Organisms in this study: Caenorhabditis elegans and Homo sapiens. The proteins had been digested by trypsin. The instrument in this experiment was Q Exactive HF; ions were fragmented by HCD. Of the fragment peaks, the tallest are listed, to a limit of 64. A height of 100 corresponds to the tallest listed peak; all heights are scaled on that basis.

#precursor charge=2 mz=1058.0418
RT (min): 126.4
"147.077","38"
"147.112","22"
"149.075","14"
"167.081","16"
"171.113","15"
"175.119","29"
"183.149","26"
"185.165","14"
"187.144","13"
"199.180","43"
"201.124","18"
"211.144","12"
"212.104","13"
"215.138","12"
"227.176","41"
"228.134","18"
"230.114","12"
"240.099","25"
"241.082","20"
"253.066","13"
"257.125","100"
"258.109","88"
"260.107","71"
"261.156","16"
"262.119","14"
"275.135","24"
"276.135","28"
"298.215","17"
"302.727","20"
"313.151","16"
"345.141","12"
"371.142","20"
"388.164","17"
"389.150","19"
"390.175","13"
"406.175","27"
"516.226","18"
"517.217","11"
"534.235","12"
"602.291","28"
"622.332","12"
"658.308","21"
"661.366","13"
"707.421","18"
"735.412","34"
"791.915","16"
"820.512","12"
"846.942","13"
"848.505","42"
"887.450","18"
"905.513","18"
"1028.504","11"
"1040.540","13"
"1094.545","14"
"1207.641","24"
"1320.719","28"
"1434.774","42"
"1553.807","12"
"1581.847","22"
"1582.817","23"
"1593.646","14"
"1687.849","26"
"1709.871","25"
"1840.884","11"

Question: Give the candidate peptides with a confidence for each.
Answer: LLATQAHLGSTNLNFQMQQ
Assignment confidence: near certain

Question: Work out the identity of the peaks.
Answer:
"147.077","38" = y1
"147.112","22" = unknown
"149.075","14" = unknown
"167.081","16" = unknown
"171.113","15" = unknown
"175.119","29" = unknown
"183.149","26" = unknown
"185.165","14" = unknown
"187.144","13" = unknown
"199.180","43" = a2
"201.124","18" = unknown
"211.144","12" = unknown
"212.104","13" = unknown
"215.138","12" = unknown
"227.176","41" = b2
"228.134","18" = unknown
"230.114","12" = unknown
"240.099","25" = unknown
"241.082","20" = unknown
"253.066","13" = unknown
"257.125","100" = y2-18
"258.109","88" = y2-17
"260.107","71" = unknown
"261.156","16" = unknown
"262.119","14" = unknown
"275.135","24" = y2
"276.135","28" = unknown
"298.215","17" = b3
"302.727","20" = unknown
"313.151","16" = unknown
"345.141","12" = unknown
"371.142","20" = unknown
"388.164","17" = y3-18
"389.150","19" = y3-17
"390.175","13" = internal NFQ
"406.175","27" = y3
"516.226","18" = y4-18
"517.217","11" = y4-17
"534.235","12" = y4
"602.291","28" = unknown
"622.332","12" = unknown
"658.308","21" = unknown
"661.366","13" = unknown
"707.421","18" = a7
"735.412","34" = b7
"791.915","16" = unknown
"820.512","12" = unknown
"846.942","13" = b16-17^2+
"848.505","42" = b8
"887.450","18" = unknown
"905.513","18" = b9
"1028.504","11" = unknown
"1040.540","13" = unknown
"1094.545","14" = unknown
"1207.641","24" = b12
"1320.719","28" = b13
"1434.774","42" = b14
"1553.807","12" = unknown
"1581.847","22" = b15
"1582.817","23" = unknown
"1593.646","14" = unknown
"1687.849","26" = unknown
"1709.871","25" = b16
"1840.884","11" = unknown